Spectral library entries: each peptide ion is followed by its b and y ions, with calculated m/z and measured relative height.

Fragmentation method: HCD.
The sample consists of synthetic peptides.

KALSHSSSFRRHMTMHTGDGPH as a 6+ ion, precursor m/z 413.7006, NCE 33
156.077 999 y(1)
200.139 25 b(2)
253.130 160 y(2)
269.161 21 b(5)++
310.151 323 y(3)
313.223 16 b(3)
360.657 31 y(7)++
425.178 146 y(4)
426.177 33 y(8)++
482.199 428 y(5)
583.247 107 y(6)
647.625 53 y(17)+++
723.346 55 b(19)+++

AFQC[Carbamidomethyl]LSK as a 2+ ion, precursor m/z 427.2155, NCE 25
147.113 55 y(1)
219.113 241 b(2)
234.145 127 y(2)
318.163 65 y(5)++
347.171 33 b(3)
347.229 54 y(3)
391.697 283 y(6)++
507.260 292 y(4)
620.286 8 b(5)
635.318 999 y(5)
707.318 4 b(6)
782.387 150 y(6)

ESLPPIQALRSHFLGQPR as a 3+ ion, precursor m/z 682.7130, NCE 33
175.119 29 y(1)
217.082 100 b(2)
272.172 25 y(2)
330.166 19 b(3)
400.230 10 y(3)
457.252 17 y(4)
471.251 6 y(8)++
549.302 16 y(9)++
570.336 31 y(5)
605.844 17 y(10)++
641.362 81 y(11)++
705.392 131 y(12)++
717.404 34 y(6)
738.902 8 b(13)++
761.934 67 y(13)++
795.444 6 b(14)++
810.460 584 y(14)++
858.986 999 y(15)++
915.529 49 y(16)++
941.495 18 y(8)
959.044 19 y(17)++

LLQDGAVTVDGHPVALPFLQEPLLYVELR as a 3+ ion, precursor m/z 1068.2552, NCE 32
175.119 481 y(1)
227.175 261 b(2)
288.203 171 y(2)
340.192 99 y(5)++
355.234 87 b(3)
417.246 56 y(3)
470.261 188 b(4)
501.803 68 y(8)++
516.314 103 y(4)
598.320 88 b(6)
679.377 211 y(5)
701.870 62 b(14)++
792.461 132 y(6)
808.956 138 y(13)++
897.504 56 b(9)
1002.598 999 y(8)
1012.531 62 b(10)
1036.562 62 b(20)++
1067.607 54 y(18)++
1101.084 146 b(21)++
1131.641 369 y(9)
1206.611 79 b(12)
1253.689 183 y(22)++
1259.699 357 y(10)
1303.223 86 y(23)++
1338.742 132 y(24)++
1367.252 72 y(25)++
1372.783 124 y(11)
1402.733 65 b(14)
1424.766 164 y(26)++
1519.852 71 y(12)
1586.854 145 b(16)
1616.905 453 y(13)
1997.147 135 y(17)

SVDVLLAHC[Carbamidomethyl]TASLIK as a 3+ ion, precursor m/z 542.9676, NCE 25
147.113 13 y(1)
187.108 137 b(2)
260.197 9 y(2)
302.135 52 b(3)
373.281 3 y(3)
401.203 16 b(4)
460.313 4 y(4)
465.247 19 y(8)++
500.766 37 y(9)++
514.287 8 b(5)
531.350 4 y(5)
557.308 70 y(10)++
613.850 147 y(11)++
632.398 6 y(6)
663.384 99 y(12)++
684.353 1 b(13)++
720.898 999 y(13)++
770.432 17 y(14)++
792.428 18 y(7)
929.487 28 y(8)
1000.524 25 y(9)
1113.609 9 y(10)
1226.693 1 y(11)

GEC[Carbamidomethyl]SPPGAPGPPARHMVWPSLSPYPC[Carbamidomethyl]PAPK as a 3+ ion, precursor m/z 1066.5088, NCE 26
147.113 60 y(1)
187.071 106 b(2)
244.166 286 y(2)
347.102 155 b(3)
412.255 202 y(4)
531.187 69 b(5)
657.332 171 y(12)++
669.339 254 y(6)
750.371 150 y(13)++
756.298 473 b(8)
800.361 215 b(16)++
849.896 457 b(17)++
929.455 430 y(8)
942.935 878 b(18)++
1016.487 218 y(9)
1091.520 138 b(21)++
1144.577 108 y(20)++
1221.614 999 y(22)++
1257.133 83 y(23)++
1265.094 107 b(24)++
1285.643 134 y(24)++
1313.656 652 y(12)
1334.170 262 y(25)++
1382.696 502 y(26)++
1477.680 129 b(28)++
1499.735 91 y(13)
1598.804 101 y(14)

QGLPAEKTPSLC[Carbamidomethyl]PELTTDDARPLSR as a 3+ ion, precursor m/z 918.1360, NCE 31
175.119 44 y(1)
186.087 139 b(2)
299.171 248 b(3)
314.698 10 y(5)++
350.217 238 y(6)++
396.224 13 b(4)
407.730 89 y(7)++
465.244 28 y(8)++
467.261 11 b(5)
472.288 68 y(4)
515.767 10 y(9)++
566.291 11 y(10)++
596.304 26 b(6)
622.833 40 y(11)++
699.426 139 y(6)
724.399 12 b(7)
735.881 68 y(13)++
814.453 56 y(7)
815.896 48 y(14)++
825.446 21 b(8)
872.438 32 y(15)++
912.464 999 b(17)++
915.954 34 y(16)++
964.481 723 y(17)++
1015.005 357 y(18)++
1079.052 161 y(19)++
1143.573 77 y(20)++
1179.092 65 y(21)++
1227.618 344 y(22)++
1244.659 18 y(11)

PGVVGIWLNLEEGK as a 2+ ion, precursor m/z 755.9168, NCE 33
147.113 57 y(1)
155.081 648 b(2)
204.134 147 y(2)
254.150 999 b(3)
333.177 115 y(3)
353.218 243 b(4)
410.240 290 b(5)
462.219 137 y(4)
523.324 142 b(6)
575.304 127 y(5)
689.346 262 y(6)
709.403 62 b(7)
802.430 229 y(7)
822.487 39 b(8)
936.530 28 b(9)
988.510 546 y(8)
1049.614 15 b(10)
1101.594 129 y(9)
1158.615 533 y(10)
1178.657 18 b(11)
1257.684 267 y(11)
1356.752 34 y(12)
1413.774 64 y(13)